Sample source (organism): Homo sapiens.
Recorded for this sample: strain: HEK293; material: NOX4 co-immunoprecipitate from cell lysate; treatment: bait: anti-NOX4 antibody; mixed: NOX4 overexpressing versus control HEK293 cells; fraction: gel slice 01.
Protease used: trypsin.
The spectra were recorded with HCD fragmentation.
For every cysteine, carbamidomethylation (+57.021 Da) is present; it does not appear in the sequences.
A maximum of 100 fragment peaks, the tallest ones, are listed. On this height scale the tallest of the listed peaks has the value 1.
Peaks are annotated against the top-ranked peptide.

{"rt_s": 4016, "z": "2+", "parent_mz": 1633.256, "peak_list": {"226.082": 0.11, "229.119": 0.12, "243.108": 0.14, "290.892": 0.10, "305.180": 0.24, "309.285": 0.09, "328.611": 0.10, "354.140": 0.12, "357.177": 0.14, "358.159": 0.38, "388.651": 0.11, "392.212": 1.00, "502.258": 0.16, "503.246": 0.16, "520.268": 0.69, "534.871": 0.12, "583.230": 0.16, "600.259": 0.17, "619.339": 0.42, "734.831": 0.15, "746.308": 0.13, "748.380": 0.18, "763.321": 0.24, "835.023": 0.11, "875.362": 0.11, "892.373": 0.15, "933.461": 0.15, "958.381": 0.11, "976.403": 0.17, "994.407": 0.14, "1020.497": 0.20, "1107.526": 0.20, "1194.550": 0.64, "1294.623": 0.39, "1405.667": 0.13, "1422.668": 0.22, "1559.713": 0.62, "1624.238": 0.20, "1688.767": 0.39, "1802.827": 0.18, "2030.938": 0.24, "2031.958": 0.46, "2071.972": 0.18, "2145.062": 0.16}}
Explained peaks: y(3) +SAK at 305.18 | y(4) +S at 392.21 | y(5) +Q at 520.27 | y(6) +V at 619.34 | y(7) +E at 748.38 | y(9) +GQ at 933.46 | y(10) +S at 1020.50 | y(11) +S at 1107.53 | y(12) +S at 1194.55 | y(14) +EV at 1422.67 | y(15) +H at 1559.71 | y(16) +E at 1688.77 | y(19) +TQI at 2030.94 | b(2) +DI at 229.12 | b(3) +E at 358.16 | b(5) +NQ at 600.26 | b(6) +Y at 763.32 | b(7) +E at 892.37 | y(5)-H2O at 502.26 | y(5)-NH3 at 503.25 | b(5)-NH3 at 583.23 | b(6)-NH3 at 746.31 | p-NH3^2 at 1624.24 | NQ internal at 243.11 | IEN internal at 357.18 | y(19) iso1 at 2031.96
Candidate sequences:
* DIENQYETQITQIEHEVSSSGQEVQSSAK as its M+1 isotope (confidence 0.90)
Modifications: none | Formula: C135H214N38O56 | Calculated monoisotopic mass: 3263.5066 Da | Intensity explained: 75%